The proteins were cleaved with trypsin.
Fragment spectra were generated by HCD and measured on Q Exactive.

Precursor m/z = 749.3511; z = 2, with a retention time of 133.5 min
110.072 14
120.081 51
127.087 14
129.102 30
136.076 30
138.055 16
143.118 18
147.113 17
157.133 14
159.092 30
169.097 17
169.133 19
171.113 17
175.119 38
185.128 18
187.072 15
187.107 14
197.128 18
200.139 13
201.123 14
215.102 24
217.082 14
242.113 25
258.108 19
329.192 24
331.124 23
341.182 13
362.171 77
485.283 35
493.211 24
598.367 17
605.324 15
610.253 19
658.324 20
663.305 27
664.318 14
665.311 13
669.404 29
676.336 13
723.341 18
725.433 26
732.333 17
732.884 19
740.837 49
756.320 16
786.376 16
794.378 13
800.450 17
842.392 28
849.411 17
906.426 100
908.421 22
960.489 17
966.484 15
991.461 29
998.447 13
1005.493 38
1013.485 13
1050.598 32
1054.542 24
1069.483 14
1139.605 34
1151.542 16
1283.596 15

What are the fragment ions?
{"y(1)": 175.119, "y(6)": 663.305, "y(8)": 849.411, "y(9)": 906.426, "y(10)": 1005.493, "y(12)": 1283.596, "b(2)": 215.102, "b(3)": 362.171, "b(4)": 493.211, "y(7)-H2O": 732.333, "a(2)": 187.107, "precursor-NH3(2+)": 740.837, "imm. F": 120.081}

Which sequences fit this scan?
DVFMVGVSGSTENR (0.99)